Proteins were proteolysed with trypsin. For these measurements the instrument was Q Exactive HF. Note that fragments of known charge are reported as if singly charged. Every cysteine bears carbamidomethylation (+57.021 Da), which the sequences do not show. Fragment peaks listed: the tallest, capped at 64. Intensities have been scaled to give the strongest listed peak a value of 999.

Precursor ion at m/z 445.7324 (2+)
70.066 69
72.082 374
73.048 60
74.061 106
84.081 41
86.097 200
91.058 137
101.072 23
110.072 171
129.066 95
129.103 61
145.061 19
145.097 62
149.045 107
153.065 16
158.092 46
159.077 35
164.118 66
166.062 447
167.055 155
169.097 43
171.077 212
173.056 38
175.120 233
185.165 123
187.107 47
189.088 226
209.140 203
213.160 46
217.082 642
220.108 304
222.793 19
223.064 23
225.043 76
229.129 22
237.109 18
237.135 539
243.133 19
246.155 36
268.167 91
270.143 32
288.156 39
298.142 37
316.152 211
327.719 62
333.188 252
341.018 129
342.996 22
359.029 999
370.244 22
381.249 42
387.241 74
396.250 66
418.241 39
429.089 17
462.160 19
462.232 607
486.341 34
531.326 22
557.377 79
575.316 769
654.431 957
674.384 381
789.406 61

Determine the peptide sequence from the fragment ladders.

From precursor m/z 445.7324 and charge 2+, the neutral mass comes to 889.450 Da.

The y series is read from the C-terminus and starts from water plus a proton (19.018):
y1 175.120: +156.102 = R
y2 246.155: +71.035 = A
y3 333.188: +87.033 = S
y4 462.232: +129.044 = E
y5 575.316: +113.084 = L/I
y6 674.384: +99.068 = V
y7 789.406: +115.022 = D
From: last y ion; to: whole peptide (MH+); difference: 101.05 = T

b series (read from the N-terminus; start 1.007, a proton):
b2 217.082: +216.075 = a gap that may be D + T, or E + S (this step gives no order)
b3 316.152: +99.070 = V

Record: peptide TDVIESAR, matched; mass 889.451 Da, calculated. The masses do not tell L from I, so that choice is not read from the ladders.

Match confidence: 0.99
Peak identities: 72.082 Imm-V, 74.061 a1, 86.097 Imm-L/I, 158.092 y1-NH3, 159.077 int SA, 175.120 y1, 185.165 int VI-CO, 189.088 a2, 213.160 int VI, 217.082 b2, 229.129 y2-NH3, 243.133 int IE, 246.155 y2, 298.142 b3-H2O, 316.152 b3, 333.188 y3, 462.232 y4, 575.316 y5, 674.384 y6, 789.406 y7